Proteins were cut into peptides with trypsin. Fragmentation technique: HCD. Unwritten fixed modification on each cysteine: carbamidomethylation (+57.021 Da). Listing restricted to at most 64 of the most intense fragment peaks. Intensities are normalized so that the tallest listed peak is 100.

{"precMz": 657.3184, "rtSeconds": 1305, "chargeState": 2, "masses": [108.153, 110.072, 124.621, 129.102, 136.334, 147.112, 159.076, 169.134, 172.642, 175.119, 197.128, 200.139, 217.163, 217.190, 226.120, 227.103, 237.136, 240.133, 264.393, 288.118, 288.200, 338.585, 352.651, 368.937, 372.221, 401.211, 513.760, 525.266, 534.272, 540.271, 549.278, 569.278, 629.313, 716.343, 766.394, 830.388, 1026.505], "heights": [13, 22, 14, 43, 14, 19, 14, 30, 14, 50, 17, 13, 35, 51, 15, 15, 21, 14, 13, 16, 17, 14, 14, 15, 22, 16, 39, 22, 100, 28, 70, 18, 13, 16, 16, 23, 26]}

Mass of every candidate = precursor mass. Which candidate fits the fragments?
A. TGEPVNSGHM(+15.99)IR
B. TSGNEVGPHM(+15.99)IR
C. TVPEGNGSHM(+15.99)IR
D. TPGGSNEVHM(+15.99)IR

A, which is TGEPVNSGHM(+15.99)IR. Matched b and y ion counts: 9 for A, 2 for B, 4 for C and 2 for D.

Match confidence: high
Fragment annotation:
- 175.119: y1
- 288.200: y2
- 629.313: y5
- 716.343: y6
- 830.388: y7
- 1026.505: y9
- 513.760: y9++
- 159.076: b2
- 288.118: b3
- 766.394: y7-CH4SO
- 569.278: y10-H2O++
- 110.072: imm H